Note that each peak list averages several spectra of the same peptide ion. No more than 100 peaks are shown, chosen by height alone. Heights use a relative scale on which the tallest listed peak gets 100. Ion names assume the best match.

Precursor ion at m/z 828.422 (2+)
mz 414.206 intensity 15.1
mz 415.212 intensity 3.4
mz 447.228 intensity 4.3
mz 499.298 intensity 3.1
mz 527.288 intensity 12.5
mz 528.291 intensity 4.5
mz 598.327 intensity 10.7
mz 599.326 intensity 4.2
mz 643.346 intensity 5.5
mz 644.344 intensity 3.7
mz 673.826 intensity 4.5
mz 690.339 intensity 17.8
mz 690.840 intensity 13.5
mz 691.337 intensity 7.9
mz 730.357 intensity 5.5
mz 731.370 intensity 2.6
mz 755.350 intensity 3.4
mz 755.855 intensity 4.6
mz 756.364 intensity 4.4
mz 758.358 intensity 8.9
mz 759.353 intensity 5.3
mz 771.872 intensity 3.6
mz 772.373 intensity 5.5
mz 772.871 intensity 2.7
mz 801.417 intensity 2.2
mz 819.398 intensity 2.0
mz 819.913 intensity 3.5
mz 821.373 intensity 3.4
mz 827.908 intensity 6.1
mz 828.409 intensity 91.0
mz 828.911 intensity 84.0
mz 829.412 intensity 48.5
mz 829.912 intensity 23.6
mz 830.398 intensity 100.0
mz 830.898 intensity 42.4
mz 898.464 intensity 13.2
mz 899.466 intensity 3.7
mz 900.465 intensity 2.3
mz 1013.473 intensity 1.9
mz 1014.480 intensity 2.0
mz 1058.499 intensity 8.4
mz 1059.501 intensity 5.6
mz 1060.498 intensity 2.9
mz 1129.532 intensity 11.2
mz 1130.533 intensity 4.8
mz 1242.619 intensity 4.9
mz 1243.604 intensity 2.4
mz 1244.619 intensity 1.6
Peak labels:
447.228,y3
643.346,y5
801.417,y7
898.464,y8
1058.499,y9
1129.532,y10
1242.619,y11
690.339,y12^2+
771.872,y13^2+
414.206,b3
527.288,b4
598.327,b5
758.358,b6
1013.473,b9
673.826,b12^2+
755.350,b13^2+
528.291,y4-H2O
499.298,a4
730.357,a6
819.398,precursor-H2O^2+
819.913,precursor-NH3^2+
828.409,precursor^2+
415.212,b3 iso1
599.326,b5 iso1
644.344,y5 iso1
690.840,y12^2+ iso1
691.337,y12^2+ iso2
731.370,a6 iso1
755.855,b13^2+ iso1
756.364,b13^2+ iso2
759.353,b6 iso1
772.373,y13^2+ iso1
772.871,y13^2+ iso2
828.911,precursor^2+ iso1
829.412,precursor^2+ iso2
829.912,precursor^2+ iso3
899.466,y8 iso1
900.465,y8 iso2
1014.480,b9 iso1
1059.501,y9 iso1
1060.498,y9 iso2
1130.533,y10 iso1
1243.604,y11 iso1
1244.619,y11 iso2
Best hit: IYHLAC(cam)PASPVHYK, 99%
Chemical formula: C77H114N20O19S; Backbone bonds with an ion: 11 of 13; Stretches of unproven order: A8-S9, P10-V11

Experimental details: Sample organism: Zea mays. The fragments were produced by CID.